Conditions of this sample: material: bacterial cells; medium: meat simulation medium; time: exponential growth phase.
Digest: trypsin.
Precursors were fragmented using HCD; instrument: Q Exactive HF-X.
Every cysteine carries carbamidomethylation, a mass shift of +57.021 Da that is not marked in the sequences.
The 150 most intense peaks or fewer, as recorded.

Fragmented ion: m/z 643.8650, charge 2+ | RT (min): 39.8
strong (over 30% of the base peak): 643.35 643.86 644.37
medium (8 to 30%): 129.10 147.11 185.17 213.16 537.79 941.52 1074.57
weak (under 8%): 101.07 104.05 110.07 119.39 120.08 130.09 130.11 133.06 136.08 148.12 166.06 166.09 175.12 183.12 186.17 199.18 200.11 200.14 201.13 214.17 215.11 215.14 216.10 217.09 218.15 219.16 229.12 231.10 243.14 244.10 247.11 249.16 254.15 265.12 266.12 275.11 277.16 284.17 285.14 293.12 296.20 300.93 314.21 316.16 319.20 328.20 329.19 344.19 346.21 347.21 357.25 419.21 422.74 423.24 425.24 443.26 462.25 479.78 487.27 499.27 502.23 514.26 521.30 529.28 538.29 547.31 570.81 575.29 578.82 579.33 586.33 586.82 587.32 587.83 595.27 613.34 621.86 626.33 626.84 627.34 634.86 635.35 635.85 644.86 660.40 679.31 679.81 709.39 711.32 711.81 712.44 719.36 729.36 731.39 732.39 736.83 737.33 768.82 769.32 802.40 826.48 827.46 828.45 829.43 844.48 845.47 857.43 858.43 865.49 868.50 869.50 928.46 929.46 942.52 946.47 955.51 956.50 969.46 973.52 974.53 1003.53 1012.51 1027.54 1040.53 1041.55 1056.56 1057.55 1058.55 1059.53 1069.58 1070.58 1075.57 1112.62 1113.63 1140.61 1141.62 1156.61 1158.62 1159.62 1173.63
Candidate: LVTEIRNDQAK
Chance of being right: 0.99
Chemical formula: C54H95N17O19
Theoretical neutral mass: 1285.6990 Da
Explained intensity: 77%
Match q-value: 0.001
Observed mass: 1285.715 Da
Annotated peaks: y1 = 147.11, y2 = 218.15, y3 = 346.21, y5 = 575.29, y6 = 731.39, y7 = 844.48, y7(2+) = 422.74, y8 = 973.52, y8(2+) = 487.27, y9 = 1074.57, y9(2+) = 537.79, y10 = 1173.63, y10(2+) = 587.32, b2 = 213.16, b3 = 314.21, b4 = 443.26, b6 = 712.44, b8 = 941.52, b9 = 1069.58, b10 = 1140.61, b10(2+) = 570.81, y1-H2O = 129.10, y1-NH3 = 130.09, y2-H2O = 200.14, y2-NH3 = 201.13, y3-H2O = 328.20, y3-NH3 = 329.19, y8-H2O = 955.51, y8-NH3 = 956.50, y9-H2O = 1056.56, y9-NH3 = 1057.55, y9-NH3(2+) = 529.28, y10-NH3 = 1156.61, b3-H2O = 296.20, b4-H2O = 425.24, b8-H2O(2+) = 462.25, a2 = 185.17, a10 = 1112.62, parent-H2O(2+) = 634.86, parent-NH3(2+) = 635.35, parent(2+) = 643.86, QA internal = 200.11, EI-CO internal = 215.14, DQ-CO internal = 216.10, TE internal = 231.10, EI internal = 243.14, DQ internal = 244.10, TEI internal = 344.19, IRND internal = 499.27, Q immonium = 101.07, y1-H2O 13C = 130.11, y1 13C = 148.12, a2 13C = 186.17, b2 13C = 214.17, y2 13C = 219.16, y3 13C = 347.21, y7(2+) 13C = 423.24, y9(2+) 13C = 538.29, y10(2+) 13C = 587.83, parent-NH3(2+) 13C = 635.85, parent(2+) 13C = 644.37, parent(2+) 13C2 = 644.86, y6 13C = 732.39, y7 13C = 845.47, b8 13C = 942.52, y8 13C = 974.53, y9-NH3 13C = 1058.55, b9 13C = 1070.58, y9 13C = 1075.57, a10 13C = 1113.63, b10 13C = 1141.62